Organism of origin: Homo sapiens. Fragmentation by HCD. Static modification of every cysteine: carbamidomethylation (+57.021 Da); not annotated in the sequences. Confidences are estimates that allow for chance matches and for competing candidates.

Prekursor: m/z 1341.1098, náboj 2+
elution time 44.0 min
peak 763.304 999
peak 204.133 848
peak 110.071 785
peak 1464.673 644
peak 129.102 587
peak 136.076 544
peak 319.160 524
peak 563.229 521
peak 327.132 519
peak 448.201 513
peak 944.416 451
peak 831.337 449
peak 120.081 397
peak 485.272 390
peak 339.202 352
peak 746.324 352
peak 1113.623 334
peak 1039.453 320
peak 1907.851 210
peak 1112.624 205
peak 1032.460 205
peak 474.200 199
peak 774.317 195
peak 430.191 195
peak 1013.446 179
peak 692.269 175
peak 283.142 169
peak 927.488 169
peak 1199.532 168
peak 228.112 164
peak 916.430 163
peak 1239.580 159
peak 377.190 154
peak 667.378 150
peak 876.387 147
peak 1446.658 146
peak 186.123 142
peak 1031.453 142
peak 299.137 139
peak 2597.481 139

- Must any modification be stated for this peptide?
  Yes. Modification(s): deamidation on N20.

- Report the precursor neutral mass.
  Evaluating 2 × (m/z − 1.00728) gives 2680.205 Da.

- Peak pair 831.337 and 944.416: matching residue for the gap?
  Here the gap is 113.079, a match for leucine or isoleucine (L/I) with its residue mass of 113.084.

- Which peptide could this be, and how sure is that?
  {"YYFYHGLSWPQLSYIAEDEN[Deamidated]GK": 0.99}

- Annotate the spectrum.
  y2 204.133, y3 319.160, y4 448.201, y5 563.229, y6 692.269, y7 763.304, y8 876.387, y9 1039.453, y11 1239.580, y13 1464.673, b2 327.132, b3 474.200, b5 774.317, b6 831.337, b7 944.416, b8 1031.453, y1-18 129.102, y2-18 186.123, y4-18 430.191, y13-18 1446.658, b8-18 1013.446, b9-18 1199.532, a2 299.137, a5 746.324, a7 916.430, internal PQL 339.202, immonium H 110.071, immonium F 120.081, immonium Y 136.076